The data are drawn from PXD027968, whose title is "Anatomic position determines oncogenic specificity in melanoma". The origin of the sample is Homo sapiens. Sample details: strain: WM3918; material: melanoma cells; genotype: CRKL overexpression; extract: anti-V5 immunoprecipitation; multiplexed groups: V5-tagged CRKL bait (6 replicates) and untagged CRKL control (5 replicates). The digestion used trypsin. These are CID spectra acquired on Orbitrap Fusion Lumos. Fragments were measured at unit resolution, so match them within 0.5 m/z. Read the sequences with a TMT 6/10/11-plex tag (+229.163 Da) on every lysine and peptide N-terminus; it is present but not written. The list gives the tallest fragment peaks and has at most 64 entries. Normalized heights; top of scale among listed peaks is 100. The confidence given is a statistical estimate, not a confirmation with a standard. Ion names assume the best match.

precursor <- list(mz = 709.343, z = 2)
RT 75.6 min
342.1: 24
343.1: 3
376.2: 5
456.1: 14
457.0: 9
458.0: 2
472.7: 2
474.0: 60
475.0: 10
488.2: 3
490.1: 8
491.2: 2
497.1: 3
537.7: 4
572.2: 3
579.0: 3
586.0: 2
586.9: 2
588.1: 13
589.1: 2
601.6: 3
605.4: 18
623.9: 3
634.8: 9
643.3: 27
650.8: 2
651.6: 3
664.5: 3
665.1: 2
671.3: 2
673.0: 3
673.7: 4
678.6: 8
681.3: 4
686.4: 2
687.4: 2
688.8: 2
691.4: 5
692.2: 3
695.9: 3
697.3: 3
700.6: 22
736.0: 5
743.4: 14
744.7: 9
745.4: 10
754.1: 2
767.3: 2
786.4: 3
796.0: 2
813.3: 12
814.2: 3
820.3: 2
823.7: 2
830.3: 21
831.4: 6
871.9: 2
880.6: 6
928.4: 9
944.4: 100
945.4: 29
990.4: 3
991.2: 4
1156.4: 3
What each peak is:
- y(4), 474.0
- y(5), 588.1
- y(7), 813.3
- y(8), 928.4
- b(2), 490.1
- b(3), 605.4
- b(5), 830.3
- b(6), 944.4
- b(8), 1156.4
- y(4)-H2O, 456.1
- precursor-H2O++, 700.6
- y(4) M+1, 475.0
- b(2) M+1, 491.2
- y(5) M+1, 589.1
- y(7) M+1, 814.2
- b(5) M+1, 831.4
- b(6) M+1, 945.4
Candidate peptides:
  IFDPQNPDEN	high, 99%
Elemental formula: C59[13C]4H93N14[15N]O22 | Monoisotopic mass: 1416.6724 Da | Explained intensity: 59% | Protein match: Crk-like protein (CRKL, P46109) | Position in protein: 293-302 | Protein's organism: Homo sapiens | Neutral mass: 1416.671 Da | Termini: one end was not made by the enzyme